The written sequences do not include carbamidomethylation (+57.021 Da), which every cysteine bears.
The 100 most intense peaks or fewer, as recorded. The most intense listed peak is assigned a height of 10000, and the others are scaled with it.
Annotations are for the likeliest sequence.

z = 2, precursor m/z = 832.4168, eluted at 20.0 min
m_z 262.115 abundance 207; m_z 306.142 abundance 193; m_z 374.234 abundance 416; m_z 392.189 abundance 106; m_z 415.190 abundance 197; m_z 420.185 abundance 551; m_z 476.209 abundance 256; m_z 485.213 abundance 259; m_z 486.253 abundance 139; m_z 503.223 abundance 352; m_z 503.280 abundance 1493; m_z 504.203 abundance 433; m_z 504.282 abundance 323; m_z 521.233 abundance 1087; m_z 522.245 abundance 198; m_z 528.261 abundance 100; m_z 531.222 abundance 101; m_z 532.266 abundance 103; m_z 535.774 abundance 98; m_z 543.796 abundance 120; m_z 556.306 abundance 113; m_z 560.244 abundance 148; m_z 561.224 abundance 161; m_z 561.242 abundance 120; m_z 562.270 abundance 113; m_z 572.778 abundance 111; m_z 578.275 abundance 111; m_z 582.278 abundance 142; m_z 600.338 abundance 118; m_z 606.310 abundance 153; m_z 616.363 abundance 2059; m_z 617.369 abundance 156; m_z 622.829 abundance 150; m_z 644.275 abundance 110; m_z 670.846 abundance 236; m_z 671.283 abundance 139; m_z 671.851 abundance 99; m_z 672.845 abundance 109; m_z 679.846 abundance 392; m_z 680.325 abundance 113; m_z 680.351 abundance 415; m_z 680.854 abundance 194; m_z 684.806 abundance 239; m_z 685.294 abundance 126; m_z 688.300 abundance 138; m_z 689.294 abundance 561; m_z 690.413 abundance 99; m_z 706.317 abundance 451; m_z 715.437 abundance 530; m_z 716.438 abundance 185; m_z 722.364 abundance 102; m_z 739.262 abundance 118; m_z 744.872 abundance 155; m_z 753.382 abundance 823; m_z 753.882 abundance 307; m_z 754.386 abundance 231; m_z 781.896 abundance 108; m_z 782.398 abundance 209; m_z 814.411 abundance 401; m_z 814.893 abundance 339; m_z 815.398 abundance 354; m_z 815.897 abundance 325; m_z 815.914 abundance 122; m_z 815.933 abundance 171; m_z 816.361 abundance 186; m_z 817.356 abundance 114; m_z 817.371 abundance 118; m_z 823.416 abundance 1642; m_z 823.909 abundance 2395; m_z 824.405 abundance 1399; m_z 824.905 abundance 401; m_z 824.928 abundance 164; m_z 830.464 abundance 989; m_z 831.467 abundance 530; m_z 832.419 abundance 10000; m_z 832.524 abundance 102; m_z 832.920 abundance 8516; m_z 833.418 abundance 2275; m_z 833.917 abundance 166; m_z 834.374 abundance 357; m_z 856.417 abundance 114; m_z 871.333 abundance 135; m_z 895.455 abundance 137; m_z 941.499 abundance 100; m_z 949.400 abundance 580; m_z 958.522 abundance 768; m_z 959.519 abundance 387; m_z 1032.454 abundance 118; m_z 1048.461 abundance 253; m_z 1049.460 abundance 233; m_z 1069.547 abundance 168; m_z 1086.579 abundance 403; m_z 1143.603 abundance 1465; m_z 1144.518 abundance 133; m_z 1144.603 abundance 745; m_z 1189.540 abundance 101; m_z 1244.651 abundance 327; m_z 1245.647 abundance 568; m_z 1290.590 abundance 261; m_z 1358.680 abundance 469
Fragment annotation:
- 832.419: prec(2+)
- 832.920: prec(2+) iso1
- 823.909: prec-NH3(2+)
- 833.418: prec(2+) iso2
- 616.363: y5
- 823.416: prec-H2O(2+)
- 503.280: y4
- 1143.603: y10
- 824.405: prec-NH3(2+) iso1
- 521.233: b5
- 830.464: y7
- 753.382: y13(2+)
- 958.522: y8
- 1144.603: y10 iso1
- 949.400: b9
- 689.294: b7-NH3
- 420.185: b4
- 715.437: y6
- 831.467: y7 iso1
- 1358.680: y12
- 706.317: b7
- 504.203: b5-NH3
- 374.234: y3
- 680.351: y12(2+) iso1
- 1086.579: y9
- 824.905: prec-NH3(2+) iso2
- 679.846: y12(2+)
- 959.519: y8 iso1
- 834.374: b8
- 503.223: b5-H2O
- 1244.651: y11
- 504.282: y4 iso1
- 753.882: y13(2+) iso1
- 1290.590: b12
- 1048.461: b10
- 670.846: y12-H2O(2+)
- 1049.460: b10 iso1
- 754.386: y13(2+) iso2
- 415.190: internal TGQQ
- 680.854: y12(2+) iso2
- 306.142: b3
- 816.361: b8-H2O
- 716.438: y6 iso1
- 1069.547: y9-NH3
- 833.917: prec(2+) iso3
- 561.224: b6-NH3
- 617.369: y5 iso1
- 744.872: y13-NH3(2+)
- 622.829: y11(2+)
- 560.244: b6-H2O
- 486.253: y4-NH3
- 688.300: b7-H2O
- 1144.518: b11-NH3
- 543.796: y9(2+)
- 817.371: b8-H2O iso1
- 781.896: y14(2+)
- 392.189: a4
- 941.499: y8-NH3
Suggested sequence: TGFNTGQQDVLENLK (99%)
Mods: none
Formula: C71H114N20O26
Theoretical neutral mass: 1662.8213 Da
Cleavages seen: 12 of 14
Protein match: Crh-like protein (DAPK24_027260, A0AAV5R6C8)
Location: 343-357

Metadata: Species in the dataset: Pichia kudriavzevii and Pichia kluyveri. The study examines the physiological strategies by which native Pichia yeasts antagonise the grey mould fungus Botrytis cinerea. Proteomes of Pichia kluyveri and Pichia kudriavzevii grown in mono-culture were profiled by label-free proteomics; only one run per species is deposited here. Recorded for this sample: material: cells from culture; treatment: mono-culture. Proteins were subjected to digestion with trypsin. Tandem mass spectra were obtained on timsTOF Pro.